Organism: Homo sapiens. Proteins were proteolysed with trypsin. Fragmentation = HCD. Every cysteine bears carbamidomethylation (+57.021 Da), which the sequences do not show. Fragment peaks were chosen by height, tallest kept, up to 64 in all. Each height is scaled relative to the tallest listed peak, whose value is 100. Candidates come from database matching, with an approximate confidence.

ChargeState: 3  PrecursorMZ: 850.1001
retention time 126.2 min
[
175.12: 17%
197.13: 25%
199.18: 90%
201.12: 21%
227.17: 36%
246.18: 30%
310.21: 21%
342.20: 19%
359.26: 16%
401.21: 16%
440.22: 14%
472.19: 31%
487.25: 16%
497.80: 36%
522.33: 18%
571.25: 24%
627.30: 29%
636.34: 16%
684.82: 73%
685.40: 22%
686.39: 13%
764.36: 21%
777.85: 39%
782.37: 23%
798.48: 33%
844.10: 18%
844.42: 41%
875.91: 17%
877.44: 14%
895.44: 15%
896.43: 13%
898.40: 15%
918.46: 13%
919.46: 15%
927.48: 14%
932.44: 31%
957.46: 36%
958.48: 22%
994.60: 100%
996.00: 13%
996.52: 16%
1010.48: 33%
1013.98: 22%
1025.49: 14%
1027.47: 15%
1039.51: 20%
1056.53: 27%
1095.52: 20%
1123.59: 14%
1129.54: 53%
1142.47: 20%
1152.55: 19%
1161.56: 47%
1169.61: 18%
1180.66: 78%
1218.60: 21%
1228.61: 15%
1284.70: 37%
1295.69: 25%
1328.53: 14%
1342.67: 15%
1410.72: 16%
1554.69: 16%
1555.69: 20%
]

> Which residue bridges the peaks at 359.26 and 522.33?
Difference 163.07, in line with tyrosine (Y) (residue mass 163.06).

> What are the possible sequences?
ILDESHSIDKDN(+0.98)GEPVIYYLVK
Match confidence: 0.99
Lower-ranked matches: none in contention

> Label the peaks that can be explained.
y2 246.18; y3 359.26; y4 522.33; y5 685.40; y6 798.48; y8 994.60; y8++ 497.80; y10 1180.66; y11 1295.69; y12 1410.72; y16++ 927.48; y17++ 996.00; y18++ 1039.51; y20++ 1161.56; b2 227.17; b3 342.20; b7 782.37; b8 895.44; b9 1010.48; b11++ 627.30; b12++ 684.82; b14 1554.69; b14++ 777.85; b16++ 875.91; b17++ 932.44; b18++ 1013.98; b19++ 1095.52; y16-H2O++ 918.46; y20-H2O++ 1152.55; b7-H2O 764.36; b8-H2O 877.44; a2 199.18; p-H2O+++ 844.10; p-NH3+++ 844.42; internal PV 197.13; internal SI 201.12; internal PVI 310.21; internal IYY 440.22; internal PVIYY 636.34; b14 isotope 1555.69

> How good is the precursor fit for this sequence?
The deviation from the calculated m/z of 850.0988 is +1.6 ppm.